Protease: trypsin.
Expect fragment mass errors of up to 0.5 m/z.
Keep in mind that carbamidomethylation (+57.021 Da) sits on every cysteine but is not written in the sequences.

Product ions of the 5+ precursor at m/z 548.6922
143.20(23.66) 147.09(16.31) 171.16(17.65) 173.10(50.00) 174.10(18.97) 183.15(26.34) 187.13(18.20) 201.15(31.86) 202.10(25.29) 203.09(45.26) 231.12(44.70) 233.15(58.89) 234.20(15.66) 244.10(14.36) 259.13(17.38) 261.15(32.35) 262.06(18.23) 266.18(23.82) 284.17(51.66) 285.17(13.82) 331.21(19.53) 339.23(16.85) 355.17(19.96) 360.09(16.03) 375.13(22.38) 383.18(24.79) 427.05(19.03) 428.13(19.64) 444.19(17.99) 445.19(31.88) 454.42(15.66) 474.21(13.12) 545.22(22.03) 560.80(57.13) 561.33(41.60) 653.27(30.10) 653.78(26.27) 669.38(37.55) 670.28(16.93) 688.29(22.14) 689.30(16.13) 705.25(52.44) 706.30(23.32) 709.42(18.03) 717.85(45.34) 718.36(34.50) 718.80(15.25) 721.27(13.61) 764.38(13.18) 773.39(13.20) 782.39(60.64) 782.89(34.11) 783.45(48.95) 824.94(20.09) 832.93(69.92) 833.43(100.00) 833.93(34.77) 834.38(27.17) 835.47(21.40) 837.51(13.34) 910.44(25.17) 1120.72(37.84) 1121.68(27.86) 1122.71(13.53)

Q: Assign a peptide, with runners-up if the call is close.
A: IFNSGADLSGITEENAPLKLSQAVHK [0.99]

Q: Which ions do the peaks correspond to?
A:
  147.09 y1
  233.15 a2
  261.15 b2
  266.18 y2-H2O
  284.17 y2
  375.13 b3
  383.18 y3
  444.19 b4-H2O
  445.19 b4-NH3
  454.42 y4
  545.22 precursor-H2O(5+)
  653.27 b13(2+)
  669.38 y6
  670.28 y6 13C
  688.29 b7-NH3
  705.25 b7
  706.30 b7 13C
  717.85 b14(2+) or y13(2+)
  773.39 y14-H2O(2+)
  782.89 y14(2+)
  833.43 y15(2+)
  910.44 y8
  1120.72 y10
  1121.68 y10 13C

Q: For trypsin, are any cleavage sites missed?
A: 1, after K19.

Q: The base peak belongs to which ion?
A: m/z 833.43 corresponds to y15(2+), i.e. the last 15 residues (TEENAPLKLSQAVHK), charge 2+.

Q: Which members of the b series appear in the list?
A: b2, b3, b7 and b13.